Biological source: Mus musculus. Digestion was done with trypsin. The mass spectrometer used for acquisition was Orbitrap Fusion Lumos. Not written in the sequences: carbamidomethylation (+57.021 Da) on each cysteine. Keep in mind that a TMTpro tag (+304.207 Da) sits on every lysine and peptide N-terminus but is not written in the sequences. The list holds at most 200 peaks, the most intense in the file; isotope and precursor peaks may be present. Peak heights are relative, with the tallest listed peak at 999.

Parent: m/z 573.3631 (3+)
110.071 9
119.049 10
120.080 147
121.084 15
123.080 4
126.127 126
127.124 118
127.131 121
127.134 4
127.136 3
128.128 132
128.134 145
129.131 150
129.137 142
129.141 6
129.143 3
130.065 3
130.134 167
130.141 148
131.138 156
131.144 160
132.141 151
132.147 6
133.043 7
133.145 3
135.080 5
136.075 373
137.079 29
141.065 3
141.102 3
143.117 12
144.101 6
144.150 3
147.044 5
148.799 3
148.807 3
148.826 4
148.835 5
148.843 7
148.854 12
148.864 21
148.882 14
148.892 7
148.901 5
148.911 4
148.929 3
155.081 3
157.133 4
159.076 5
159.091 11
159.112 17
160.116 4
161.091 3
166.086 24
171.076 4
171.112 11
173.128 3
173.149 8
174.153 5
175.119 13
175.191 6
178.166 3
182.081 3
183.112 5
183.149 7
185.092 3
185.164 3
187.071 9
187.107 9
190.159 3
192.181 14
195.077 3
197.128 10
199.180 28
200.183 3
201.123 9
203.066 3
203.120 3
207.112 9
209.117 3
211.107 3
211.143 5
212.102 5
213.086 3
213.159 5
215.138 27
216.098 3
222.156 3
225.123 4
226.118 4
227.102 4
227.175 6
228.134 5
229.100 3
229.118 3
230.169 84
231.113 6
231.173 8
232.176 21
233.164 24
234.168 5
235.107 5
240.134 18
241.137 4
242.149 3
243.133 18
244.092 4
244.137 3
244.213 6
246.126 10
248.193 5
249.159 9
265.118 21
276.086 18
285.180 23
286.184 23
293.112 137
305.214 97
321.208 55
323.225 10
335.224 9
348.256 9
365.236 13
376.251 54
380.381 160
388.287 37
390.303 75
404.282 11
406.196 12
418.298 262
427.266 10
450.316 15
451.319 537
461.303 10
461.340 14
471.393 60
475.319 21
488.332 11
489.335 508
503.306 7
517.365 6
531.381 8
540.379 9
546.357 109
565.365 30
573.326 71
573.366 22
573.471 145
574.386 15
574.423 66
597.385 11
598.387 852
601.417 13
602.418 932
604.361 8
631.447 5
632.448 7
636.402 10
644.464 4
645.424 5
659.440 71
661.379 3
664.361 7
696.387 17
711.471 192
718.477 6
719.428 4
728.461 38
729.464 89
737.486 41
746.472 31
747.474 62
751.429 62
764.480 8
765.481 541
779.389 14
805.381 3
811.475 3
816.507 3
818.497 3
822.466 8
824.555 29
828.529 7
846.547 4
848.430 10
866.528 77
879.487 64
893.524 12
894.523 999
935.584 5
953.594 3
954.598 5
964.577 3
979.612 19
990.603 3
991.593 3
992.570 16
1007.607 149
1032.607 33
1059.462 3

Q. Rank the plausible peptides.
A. IAIYELLFK
Posterior probability: 99%

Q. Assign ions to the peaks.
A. 894.52: b_5 | 602.42: b_3 | 598.39: y_2 | 765.48: b_4 | 451.32: y_1 | 489.34: b_2 | 136.08: imm Y | 418.30: b_1 | 711.47: y_3 | 130.13: reporter ion | 131.14: reporter ion | 131.14: reporter ion | 132.14: reporter ion | 129.13: reporter ion | 1007.61: b_6 | 130.14: reporter ion | 120.08: imm F | 128.13: reporter ion | 129.14: reporter ion | 293.11: YE internal | 128.13: reporter ion | 126.13: reporter ion | 127.13: reporter ion | 127.12: reporter ion | 305.21: whole tag | 866.53: a_5 | 390.30: a_1 | 747.47: b_4-H2O | 737.49: a_4 | 137.08: imm Y iso1 | 824.56: y_4 | 199.18: LL-CO internal | 215.14: EL-CO internal | 573.37: precursor+++ | 265.12: YE-CO internal | 979.61: a_6 | 243.13: EL internal | 121.08: imm F iso1 | 461.34: a_2 | 406.20: IYE internal | 227.18: LL internal | 132.15: reporter ion | 129.14: reporter ion | 935.58: y_5-H2O | 127.13: reporter ion | 225.12: EL-H2O internal | 133.15: reporter ion | 127.14: reporter ion | 129.14: reporter ion | 953.59: y_5 | 200.18: LL-CO internal iso1 | 244.14: EL internal iso1

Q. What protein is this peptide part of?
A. Small ribosomal subunit protein eS10 (Rps10, P63325), residues 9 to 17 (shared; other genes: 1).